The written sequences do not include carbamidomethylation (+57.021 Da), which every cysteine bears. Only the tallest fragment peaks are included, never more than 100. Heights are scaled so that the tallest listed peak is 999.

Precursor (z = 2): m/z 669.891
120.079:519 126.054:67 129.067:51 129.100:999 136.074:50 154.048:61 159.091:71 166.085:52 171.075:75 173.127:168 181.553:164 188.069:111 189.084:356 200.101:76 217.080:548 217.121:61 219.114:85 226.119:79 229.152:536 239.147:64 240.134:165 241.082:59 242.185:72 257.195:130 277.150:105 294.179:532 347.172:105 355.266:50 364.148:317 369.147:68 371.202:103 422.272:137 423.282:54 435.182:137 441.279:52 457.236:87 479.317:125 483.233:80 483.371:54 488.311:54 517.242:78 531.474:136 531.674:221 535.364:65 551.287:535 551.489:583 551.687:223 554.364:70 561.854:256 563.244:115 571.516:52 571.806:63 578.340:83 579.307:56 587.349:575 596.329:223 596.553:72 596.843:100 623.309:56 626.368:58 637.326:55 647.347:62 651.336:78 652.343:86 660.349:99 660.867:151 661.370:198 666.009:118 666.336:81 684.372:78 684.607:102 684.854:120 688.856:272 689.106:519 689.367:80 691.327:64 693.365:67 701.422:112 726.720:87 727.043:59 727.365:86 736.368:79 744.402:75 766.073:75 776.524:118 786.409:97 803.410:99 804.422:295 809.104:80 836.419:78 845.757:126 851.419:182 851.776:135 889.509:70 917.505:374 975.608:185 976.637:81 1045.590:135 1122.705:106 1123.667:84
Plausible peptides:
- SEFAQKLLKKF (confidence 99%)
Elemental formula: C64H103N15O16 | Calculated mass: 1337.7707 Da | Organism: Homo sapiens | Residues whose order the peaks leave open: none
Identified fragments: 587.349: b10 2+, 217.080: b2, 294.179: y2, 120.079: immonium F, 917.505: b8, 189.084: a2, 364.148: b3, 804.422: b7, 561.854: y9 2+, 661.370: precursor-NH3 2+, 435.182: b4, 422.272: y3, 1045.590: b9, 776.524: y6, 563.244: b5, 1122.705: y9, 277.150: y2-NH3, 347.172: int(FAQ), 786.409: b7-H2O, 578.340: b10-H2O 2+, 889.509: a8, 535.364: y4, 691.327: b6, 626.368: y10 2+, 488.311: y8 2+, 441.279: int(AQKL), 166.085: y1, 355.266: int(KLL)

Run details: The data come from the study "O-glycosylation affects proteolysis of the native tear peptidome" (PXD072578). Species: Homo sapiens. Conditions of this sample: material: tear fluid; extract: endogenous peptides (10 kDa filtrate). Data were acquired on peptides that had not been treated with a protease. Instrument = Orbitrap Eclipse; fragmentation = HCD.